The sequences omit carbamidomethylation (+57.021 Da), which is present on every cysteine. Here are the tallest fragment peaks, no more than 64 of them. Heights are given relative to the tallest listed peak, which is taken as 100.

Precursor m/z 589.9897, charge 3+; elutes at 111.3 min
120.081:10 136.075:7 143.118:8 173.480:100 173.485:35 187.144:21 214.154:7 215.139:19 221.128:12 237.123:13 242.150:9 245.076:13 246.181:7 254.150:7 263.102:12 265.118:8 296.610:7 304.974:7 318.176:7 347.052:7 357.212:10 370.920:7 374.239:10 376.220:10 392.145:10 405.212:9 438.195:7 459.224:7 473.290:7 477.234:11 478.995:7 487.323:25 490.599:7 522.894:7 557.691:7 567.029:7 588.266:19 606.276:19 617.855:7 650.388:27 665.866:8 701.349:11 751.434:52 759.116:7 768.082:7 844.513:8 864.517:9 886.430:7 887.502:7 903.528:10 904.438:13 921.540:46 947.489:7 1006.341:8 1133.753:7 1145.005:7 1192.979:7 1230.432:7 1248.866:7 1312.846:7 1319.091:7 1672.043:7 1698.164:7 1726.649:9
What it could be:
1. LTFDEIQGLTYLQVK [very high]
PTMs: none; Calculated monoisotopic mass: 1766.9455 Da; Mass error: +1.0 ppm; Intensity explained: 53%; Precursor neutral mass: 1766.947 Da; Termini: one end was not made by the enzyme
Identified fragments: y2 = 246.181, y3 = 374.239, y4 = 487.323, y5 = 650.388, y6 = 751.434, y6++ = 376.220, y7 = 864.517, y8 = 921.540, b2 = 215.139, b4 = 477.234, b5 = 606.276, b8 = 904.438, y3-NH3 = 357.212, y8-H2O = 903.528, b4-H2O = 459.224, b5-H2O = 588.266, b6-H2O = 701.349, b8-H2O = 886.430, a2 = 187.144, internal IQ-CO = 214.154, internal TY-CO = 237.123, internal IQ = 242.150, internal DE = 245.076, internal FD = 263.102, internal TY = 265.118, internal FDE = 392.145, internal YLQ = 405.212, Imm-F = 120.081, Imm-Y = 136.075

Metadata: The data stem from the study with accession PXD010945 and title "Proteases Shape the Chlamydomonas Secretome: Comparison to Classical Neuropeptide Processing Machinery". Sample species: Chlamydomonas reinhardtii. The sample: material: soluble secretome of mating gametes; extract: SDS-PAGE gel slice, tryptic digest. Proteolysis was carried out with trypsin. Mass spectrometer Orbitrap Fusion, fragmentation HCD.